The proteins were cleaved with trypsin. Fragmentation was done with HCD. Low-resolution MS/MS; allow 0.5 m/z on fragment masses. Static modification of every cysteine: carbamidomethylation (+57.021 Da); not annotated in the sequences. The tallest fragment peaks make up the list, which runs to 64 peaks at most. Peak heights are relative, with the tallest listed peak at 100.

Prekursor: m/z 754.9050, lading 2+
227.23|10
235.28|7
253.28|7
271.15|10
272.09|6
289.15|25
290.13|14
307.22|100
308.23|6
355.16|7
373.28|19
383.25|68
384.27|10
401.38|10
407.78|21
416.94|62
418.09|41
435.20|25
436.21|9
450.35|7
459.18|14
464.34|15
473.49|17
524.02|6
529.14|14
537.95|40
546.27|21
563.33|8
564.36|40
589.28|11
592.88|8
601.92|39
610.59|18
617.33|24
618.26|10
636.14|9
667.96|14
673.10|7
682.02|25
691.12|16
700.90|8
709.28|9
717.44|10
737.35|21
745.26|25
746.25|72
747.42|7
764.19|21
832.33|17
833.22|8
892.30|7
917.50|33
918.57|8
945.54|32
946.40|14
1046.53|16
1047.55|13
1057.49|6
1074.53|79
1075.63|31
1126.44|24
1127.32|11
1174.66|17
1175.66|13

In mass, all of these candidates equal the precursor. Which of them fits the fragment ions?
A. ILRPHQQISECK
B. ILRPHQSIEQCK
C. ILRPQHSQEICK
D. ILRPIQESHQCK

B; ILRPHQSIEQCK.

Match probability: 99%
Matched peaks: 227.23 b2 | 289.15 y2-H2O | 307.22 y2 | 355.16 a3 | 383.25 b3 | 384.27 b3 isotope | 416.94 b7++ or y3-H2O | 435.20 y3 | 436.21 y3 isotope | 537.95 b9++ | 546.27 y4-H2O | 564.36 y4 | 589.28 a5 | 601.92 b10++ | 617.33 b5 | 618.26 b5 isotope | 682.02 b11++ | 745.26 b6 | 746.25 precursor-H2O++ | 764.19 y6 | 832.33 b7 | 833.22 b7 isotope | 892.30 y7 | 945.54 b8 | 946.40 b8 isotope | 1057.49 b9-NH3 | 1074.53 b9 | 1075.63 b9 isotope | 1126.44 y9 | 1127.32 y9 isotope